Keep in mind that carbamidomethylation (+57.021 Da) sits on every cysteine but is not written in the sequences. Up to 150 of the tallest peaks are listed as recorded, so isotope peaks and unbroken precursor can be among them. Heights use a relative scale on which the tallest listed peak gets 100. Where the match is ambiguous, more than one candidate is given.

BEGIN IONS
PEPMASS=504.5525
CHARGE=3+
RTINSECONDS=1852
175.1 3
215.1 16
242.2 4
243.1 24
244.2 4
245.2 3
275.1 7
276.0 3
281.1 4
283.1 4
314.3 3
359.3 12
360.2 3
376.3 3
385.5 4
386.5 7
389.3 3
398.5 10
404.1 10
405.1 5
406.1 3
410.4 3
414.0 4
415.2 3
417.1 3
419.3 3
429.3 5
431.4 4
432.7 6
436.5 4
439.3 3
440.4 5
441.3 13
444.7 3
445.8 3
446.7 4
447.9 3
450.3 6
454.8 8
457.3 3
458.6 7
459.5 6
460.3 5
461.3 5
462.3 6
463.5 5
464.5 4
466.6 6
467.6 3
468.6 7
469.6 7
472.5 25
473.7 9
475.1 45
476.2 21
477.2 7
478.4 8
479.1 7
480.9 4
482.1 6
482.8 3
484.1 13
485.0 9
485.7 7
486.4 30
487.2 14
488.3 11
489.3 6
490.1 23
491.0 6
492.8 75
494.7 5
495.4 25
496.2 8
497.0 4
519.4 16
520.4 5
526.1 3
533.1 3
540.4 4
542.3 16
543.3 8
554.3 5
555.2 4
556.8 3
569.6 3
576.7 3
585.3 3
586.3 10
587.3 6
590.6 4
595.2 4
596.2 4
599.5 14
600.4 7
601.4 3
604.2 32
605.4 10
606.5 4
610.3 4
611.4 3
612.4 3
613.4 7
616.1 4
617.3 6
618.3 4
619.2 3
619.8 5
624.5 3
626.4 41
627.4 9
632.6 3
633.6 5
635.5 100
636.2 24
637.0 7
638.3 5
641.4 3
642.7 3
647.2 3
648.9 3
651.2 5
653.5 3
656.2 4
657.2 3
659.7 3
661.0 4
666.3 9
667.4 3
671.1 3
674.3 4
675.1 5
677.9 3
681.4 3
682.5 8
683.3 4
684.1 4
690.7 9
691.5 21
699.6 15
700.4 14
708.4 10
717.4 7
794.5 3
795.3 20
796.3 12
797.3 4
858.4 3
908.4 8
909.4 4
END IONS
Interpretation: LEADLAELEAEGAK with an iron(III) ion in place of three protons (+52.911 Da) (unlocalised)
Chance of being right: 90%
Source protein: DNA-directed RNA polymerase subunit beta' (rpoC, P9WGY7)
Peak identities: 275.1: y3, 404.1: y4, 475.1: y5, 604.2: y6, 717.4: y7, 359.3: y7(2+), 635.5: y12(2+), 243.1: b2, 429.3: b4, 613.4: b6, 795.3: b7, 908.4: b8, 454.8: b8(2+), 519.4: b9(2+), 586.3: y6-H2O, 441.3: y8-H2O(2+), 626.4: y12-H2O(2+), 215.1: a2, 542.3: b5 or y10(2+), 605.4: y6+i, 796.3: b7+i, 909.4: b8+i

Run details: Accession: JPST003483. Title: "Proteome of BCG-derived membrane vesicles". The sample was sourced from Mycobacterium tuberculosis variant bovis BCG. The protein sample was treated with trypsin for digestion. Measurements were performed with LTQ Orbitrap Velos Pro as the instrument. Low-resolution MS/MS; allow 0.5 m/z on fragment masses.